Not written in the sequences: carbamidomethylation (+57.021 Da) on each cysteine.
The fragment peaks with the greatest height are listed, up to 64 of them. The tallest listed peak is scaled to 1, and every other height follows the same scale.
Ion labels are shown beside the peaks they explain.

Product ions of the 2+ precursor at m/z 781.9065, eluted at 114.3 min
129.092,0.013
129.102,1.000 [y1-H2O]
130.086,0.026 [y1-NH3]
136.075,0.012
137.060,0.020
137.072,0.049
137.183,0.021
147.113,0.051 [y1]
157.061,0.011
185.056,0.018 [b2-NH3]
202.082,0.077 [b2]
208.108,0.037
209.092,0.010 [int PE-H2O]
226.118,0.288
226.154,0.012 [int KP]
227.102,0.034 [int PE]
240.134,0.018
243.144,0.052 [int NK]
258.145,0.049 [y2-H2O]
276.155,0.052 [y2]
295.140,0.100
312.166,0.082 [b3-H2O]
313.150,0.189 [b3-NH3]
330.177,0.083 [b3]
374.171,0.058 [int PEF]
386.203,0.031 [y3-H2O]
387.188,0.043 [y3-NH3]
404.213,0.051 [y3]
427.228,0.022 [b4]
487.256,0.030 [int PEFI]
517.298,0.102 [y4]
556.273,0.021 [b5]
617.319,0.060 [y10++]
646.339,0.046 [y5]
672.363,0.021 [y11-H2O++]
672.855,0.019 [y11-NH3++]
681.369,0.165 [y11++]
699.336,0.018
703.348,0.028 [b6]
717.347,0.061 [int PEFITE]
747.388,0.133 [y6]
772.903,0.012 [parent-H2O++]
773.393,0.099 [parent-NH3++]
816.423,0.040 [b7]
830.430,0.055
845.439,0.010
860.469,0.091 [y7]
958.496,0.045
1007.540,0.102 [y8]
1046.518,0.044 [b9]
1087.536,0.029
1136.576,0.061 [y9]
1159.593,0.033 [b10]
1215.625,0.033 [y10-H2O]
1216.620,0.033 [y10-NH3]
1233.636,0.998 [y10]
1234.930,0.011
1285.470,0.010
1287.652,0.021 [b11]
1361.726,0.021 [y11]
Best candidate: SNKPEFITEIQEK - firm
Elemental formula: C69H111N17O24
Mass error: -0.2 ppm
Share of listed intensity explained: 85%
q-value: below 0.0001
Stretches of unproven order: S1-N2

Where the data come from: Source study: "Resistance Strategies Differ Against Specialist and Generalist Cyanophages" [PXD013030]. The sample: organism: Synechococcus; treatment: cyanophage infection. Proteins were subjected to digestion with trypsin. Fragmentation by HCD; spectra measured on Q Exactive.